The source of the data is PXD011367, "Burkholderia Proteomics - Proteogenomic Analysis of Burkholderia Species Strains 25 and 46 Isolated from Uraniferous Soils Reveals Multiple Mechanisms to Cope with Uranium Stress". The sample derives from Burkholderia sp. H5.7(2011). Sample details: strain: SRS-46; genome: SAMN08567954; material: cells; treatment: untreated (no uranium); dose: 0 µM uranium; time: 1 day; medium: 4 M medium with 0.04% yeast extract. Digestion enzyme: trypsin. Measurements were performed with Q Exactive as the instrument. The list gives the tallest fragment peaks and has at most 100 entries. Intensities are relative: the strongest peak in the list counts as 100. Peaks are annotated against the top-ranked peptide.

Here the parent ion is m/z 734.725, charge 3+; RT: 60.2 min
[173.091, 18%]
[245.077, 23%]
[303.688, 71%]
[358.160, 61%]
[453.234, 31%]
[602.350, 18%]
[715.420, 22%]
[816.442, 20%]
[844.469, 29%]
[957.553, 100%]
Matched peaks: 602.350 y5 | 844.469 y7 +EL | 957.553 y8 +L | 245.077 b2 +ED | 358.160 b3 +I | 453.234 b4-H2O
Peptide call: EDILAAVEGM(ox)TVLELNELVK
Confidence: highly likely, 90%
Bond coverage: 5 of 19 | Precursor neutral mass: 2201.153 Da